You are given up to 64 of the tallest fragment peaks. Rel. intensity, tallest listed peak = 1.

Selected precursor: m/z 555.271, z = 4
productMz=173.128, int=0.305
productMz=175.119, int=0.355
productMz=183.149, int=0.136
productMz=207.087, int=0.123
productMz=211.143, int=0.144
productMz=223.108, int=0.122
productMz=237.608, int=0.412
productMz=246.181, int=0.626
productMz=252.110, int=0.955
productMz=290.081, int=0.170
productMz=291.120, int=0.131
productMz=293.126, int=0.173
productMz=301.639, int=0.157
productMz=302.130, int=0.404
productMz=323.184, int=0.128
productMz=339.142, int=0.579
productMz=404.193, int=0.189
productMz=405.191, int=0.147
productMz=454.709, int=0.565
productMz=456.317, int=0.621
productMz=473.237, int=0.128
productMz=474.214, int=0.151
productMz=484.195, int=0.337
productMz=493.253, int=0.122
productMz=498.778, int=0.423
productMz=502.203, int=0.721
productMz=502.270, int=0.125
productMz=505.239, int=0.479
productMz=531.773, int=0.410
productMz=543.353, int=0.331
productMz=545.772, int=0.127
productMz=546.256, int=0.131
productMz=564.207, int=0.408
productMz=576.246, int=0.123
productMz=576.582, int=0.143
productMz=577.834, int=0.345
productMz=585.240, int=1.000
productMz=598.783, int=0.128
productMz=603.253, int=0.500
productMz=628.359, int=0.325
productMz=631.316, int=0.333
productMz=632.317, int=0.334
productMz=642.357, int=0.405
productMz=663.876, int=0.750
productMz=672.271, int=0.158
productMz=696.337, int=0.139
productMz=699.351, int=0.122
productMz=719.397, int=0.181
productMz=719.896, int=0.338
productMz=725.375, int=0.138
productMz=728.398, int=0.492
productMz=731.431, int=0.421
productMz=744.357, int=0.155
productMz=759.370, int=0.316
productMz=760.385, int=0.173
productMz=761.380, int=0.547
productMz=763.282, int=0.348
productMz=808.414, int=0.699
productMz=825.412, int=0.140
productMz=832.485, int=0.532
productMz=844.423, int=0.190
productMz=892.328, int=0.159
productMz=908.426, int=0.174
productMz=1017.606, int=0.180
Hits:
  HNSYTC[+57.0215]EATHK[+57.0215]TSTSPIVK 0.60
  HNSYTC[+57.0215]EATH[+57.0215]KTSTSPIVK 0.30
Too few site-determining ions to place the modification firmly.
Observed mass: 2217.055 Da
Fragment matches for the first candidate: 183.149 (int(PI-CO)), 211.143 (int(PI)), 246.181 (y2), 252.110 (b2), 290.081 (int(C[+57.0215]E)), 293.126 (b5-H2O++), 302.130 (b5++), 323.184 (int(HK[+57.0215])), 339.142 (b3), 456.317 (y4), 474.214 (a4), 484.195 (b4-H2O), 502.203 (b4), 543.353 (y5), 577.834 (y10++), 585.240 (b5-H2O), 603.253 (b5), 628.359 (y11++), 663.876 (y12++), 719.397 (y13-H2O++), 728.398 (y13++), 731.431 (y7), 763.282 (b6), 808.414 (y14++), 832.485 (y8), 892.328 (b7), 1017.606 (y9)

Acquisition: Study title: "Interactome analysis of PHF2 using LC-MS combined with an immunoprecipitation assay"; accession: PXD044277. Sample origin: Homo sapiens. Sample conditions: strain: HepG2; material: cells; genotype: overexpression of Flag/SBP-tagged PHF2; extract: anti-Flag affinity pull-down; treatment: bait: Flag/SBP-PHF2. The protease used was trypsin. The peptide ions were fragmented by HCD; the mass spectrometer was Q Exactive.